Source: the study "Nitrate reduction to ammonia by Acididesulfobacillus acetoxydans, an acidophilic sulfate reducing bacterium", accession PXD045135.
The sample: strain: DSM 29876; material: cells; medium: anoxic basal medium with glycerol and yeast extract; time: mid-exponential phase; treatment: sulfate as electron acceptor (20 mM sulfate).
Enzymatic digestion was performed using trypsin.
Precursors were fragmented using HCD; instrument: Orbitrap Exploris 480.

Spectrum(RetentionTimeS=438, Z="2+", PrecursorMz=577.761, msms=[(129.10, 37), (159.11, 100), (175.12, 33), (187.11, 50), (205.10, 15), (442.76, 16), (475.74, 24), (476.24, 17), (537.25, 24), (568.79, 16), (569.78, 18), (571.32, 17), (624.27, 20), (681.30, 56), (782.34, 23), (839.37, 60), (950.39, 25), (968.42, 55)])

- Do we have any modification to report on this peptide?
  None.

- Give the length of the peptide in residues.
  A total of 12 residues.

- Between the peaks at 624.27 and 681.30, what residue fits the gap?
  Gap: 57.03 | Match: glycine (G) | Residue mass: 57.02

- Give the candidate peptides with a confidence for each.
  SVEGTGSSSMGR 99%

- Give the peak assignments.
  y1 at 175.12 | y5 at 537.25 | y6 at 624.27 | y7 at 681.30 | y8 at 782.34 | y9 at 839.37 | y10 at 968.42 | b2 at 187.11 | y10-H2O at 950.39 | a2 at 159.11

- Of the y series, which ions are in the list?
  y1, y5, y6, y7, y8, y9 and y10.

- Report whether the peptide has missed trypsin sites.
  Zero missed sites.

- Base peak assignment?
  The ion observed at m/z 159.11 is a2. It represents the first 2 residues (SV), charge 1+, minus CO.

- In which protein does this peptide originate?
  4Fe-4S ferredoxin, iron-sulphur binding, conserved site (DEACI_1303, A0A8S0X498), residues 203 to 214.